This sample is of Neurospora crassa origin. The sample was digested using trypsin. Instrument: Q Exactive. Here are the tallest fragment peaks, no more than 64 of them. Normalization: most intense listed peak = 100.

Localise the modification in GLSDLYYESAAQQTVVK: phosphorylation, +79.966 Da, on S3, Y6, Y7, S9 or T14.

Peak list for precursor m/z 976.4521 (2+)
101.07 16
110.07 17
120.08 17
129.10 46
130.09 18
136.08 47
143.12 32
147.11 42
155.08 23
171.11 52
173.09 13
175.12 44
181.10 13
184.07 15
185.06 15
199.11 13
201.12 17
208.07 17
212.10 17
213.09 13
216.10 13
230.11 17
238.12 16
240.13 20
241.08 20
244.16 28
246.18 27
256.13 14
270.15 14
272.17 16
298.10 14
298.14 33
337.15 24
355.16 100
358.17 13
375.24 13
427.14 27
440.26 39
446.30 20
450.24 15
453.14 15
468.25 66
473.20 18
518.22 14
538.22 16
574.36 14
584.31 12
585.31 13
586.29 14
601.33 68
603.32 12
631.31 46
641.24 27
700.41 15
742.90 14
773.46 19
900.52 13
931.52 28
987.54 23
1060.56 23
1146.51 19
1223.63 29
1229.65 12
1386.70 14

ion(s): b4 at 453.14 and y12 at 1386.70 | fits: S3 | does not fit: Y6. Ion(s) b4 at 453.14, y11 at 1223.63 and y12 at 1386.70: match for S3, no match for Y7. Take y9 at 931.52, y10 at 1060.56 and y11 at 1223.63: this evidence fits S3 and not S9. Localized to S3: GLS[Phospho]DLYYESAAQQTVVK.

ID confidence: high
Ions assigned: 101.07 -> immonium Q, 129.10 -> y1-H2O, 130.09 -> y1-NH3, 136.08 -> immonium Y, 143.12 -> a2, 147.11 -> y1, 171.11 -> b2, 201.12 -> int TV, 212.10 -> int QT-H2O, 230.11 -> int QT, 240.13 -> b3-H3PO4, 246.18 -> y2, 355.16 -> b4-H3PO4, 358.17 -> int QQT, 446.30 -> y4, 453.14 -> b4, 468.25 -> b5-H3PO4, 574.36 -> y5, 603.32 -> y11-H2O 2+, 631.31 -> b6-H3PO4, 773.46 -> y7, 931.52 -> y9, 1060.56 -> y10, 1223.63 -> y11, 1386.70 -> y12